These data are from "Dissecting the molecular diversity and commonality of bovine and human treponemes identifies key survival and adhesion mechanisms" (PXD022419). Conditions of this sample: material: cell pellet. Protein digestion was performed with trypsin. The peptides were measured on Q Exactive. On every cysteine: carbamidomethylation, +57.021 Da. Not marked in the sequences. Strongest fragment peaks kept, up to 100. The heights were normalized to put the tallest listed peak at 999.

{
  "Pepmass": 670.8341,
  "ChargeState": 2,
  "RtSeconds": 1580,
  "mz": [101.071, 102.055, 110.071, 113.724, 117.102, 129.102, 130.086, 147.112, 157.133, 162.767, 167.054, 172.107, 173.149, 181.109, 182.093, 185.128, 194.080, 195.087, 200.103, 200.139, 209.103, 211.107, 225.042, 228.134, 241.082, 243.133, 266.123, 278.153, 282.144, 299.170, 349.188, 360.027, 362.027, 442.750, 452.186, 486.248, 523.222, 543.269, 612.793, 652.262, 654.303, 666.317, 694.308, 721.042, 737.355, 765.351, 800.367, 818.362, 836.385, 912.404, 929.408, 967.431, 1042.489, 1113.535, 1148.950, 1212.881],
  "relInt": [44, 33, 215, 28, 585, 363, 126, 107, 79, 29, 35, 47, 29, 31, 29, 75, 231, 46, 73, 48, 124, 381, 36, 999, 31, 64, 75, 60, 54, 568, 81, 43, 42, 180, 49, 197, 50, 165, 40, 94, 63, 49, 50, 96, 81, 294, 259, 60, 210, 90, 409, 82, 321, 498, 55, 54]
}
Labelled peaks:
101.071	Q immonium
102.055	E immonium
110.071	H immonium
129.102	y1-H2O
130.086	y1-NH3
147.112	y1
157.133	int(AL-CO)
172.107	int(QA-CO)
181.109	int(HA-CO)
185.128	int(AL)
195.087	int(GH)
200.103	int(QA)
200.139	a2
209.103	int(HA)
211.107	b2-NH3
228.134	b2
243.133	int(LE)
266.123	int(GHA)
278.153	y2
282.144	b3-NH3
299.170	b3
349.188	y3
452.186	int(EQGH)
486.248	y4
543.269	y5
612.793	y11-NH3 2+
654.303	y6-NH3
800.367	y7
929.408	y8
1042.489	y9
1113.535	y10
Best hit: VQALEEQGHAMK, 99%
Calculated monoisotopic mass: 1339.6554 Da
Error: -1.3 ppm
Explained intensity: 69%
Bonds covered: 9 of 11
Protein: Ferritin (HMPREF9195_01445, A0AA87NSR1)
Position in protein: 45-56
Residues the ladder does not order: V1-Q2, E6-Q7